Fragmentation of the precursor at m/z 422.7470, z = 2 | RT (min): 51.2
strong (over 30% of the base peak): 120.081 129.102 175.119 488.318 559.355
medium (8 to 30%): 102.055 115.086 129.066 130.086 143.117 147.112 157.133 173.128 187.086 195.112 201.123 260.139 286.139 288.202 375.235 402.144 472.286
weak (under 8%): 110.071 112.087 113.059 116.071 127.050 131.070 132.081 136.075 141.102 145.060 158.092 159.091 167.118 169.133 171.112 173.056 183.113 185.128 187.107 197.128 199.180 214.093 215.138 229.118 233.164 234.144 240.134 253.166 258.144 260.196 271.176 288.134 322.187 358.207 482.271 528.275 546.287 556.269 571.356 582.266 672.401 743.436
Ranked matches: {"DGLALSLR": "firm"}
Mods: none | Elemental formula: C36H65N11O12 | Theoretical neutral mass: 843.4814 Da | Mass error: -2.3 ppm | Explained intensity: 38% | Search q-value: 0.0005 | Taxon: Mus musculus | Observed mass: 843.479 Da
Identified fragments:
112.087,R-NH3 immonium
145.060,a2
158.092,y1-NH3
173.056,b2
175.119,y1
258.144,a3
271.176,y2-NH3
286.139,b3
288.202,y2
358.207,y3-NH3
375.235,y3
488.318,y4
559.355,y5

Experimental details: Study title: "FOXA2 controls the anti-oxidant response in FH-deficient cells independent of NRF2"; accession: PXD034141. Taxon: Mus musculus. Sample conditions: strain: Fh1fl/fl cell line; material: cells; genotype: wild type (Fh1 floxed); time: 48 hours culture; extract: RIME immunoprecipitation, on-bead tryptic digest. The proteins underwent trypsin digestion. Spectra were recorded on Q Exactive HF using HCD fragmentation.